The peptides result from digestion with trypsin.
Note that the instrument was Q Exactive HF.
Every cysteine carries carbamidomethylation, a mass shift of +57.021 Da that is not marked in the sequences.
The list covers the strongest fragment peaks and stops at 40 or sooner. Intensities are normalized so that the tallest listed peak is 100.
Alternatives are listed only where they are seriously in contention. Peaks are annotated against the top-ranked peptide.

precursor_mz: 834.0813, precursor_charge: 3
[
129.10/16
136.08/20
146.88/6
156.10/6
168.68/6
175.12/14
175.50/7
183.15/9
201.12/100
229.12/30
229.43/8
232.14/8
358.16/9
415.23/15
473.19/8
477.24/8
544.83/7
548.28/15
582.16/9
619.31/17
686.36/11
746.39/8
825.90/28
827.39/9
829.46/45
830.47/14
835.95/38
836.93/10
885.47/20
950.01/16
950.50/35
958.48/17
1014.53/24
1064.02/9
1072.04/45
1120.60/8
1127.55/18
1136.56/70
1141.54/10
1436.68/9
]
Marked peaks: 175.12 [y1] | 477.24 [y4] | 548.28 [y5] | 619.31 [y6] | 829.46 [y8] | 415.23 [y8++] | 958.48 [y9] | 686.36 [y12++] | 835.95 [y14++] | 885.47 [y15++] | 950.01 [y16++] | 1014.53 [y17++] | 1072.04 [y18++] | 1136.56 [y19++] | 229.12 [b2] | 358.16 [b3] | 473.19 [b4] | 1127.55 [y19-H2O++] | 827.39 [b13-H2O++] | 201.12 [a2]
Putative IDs:
#1 DIEDEEVWIREKEPIAASTNR [0.99]
PTMs: none
Calculated mass: 2499.2241 Da
Bonds covered: 13 of 20
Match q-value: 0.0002
Measured neutral mass: 2499.222 Da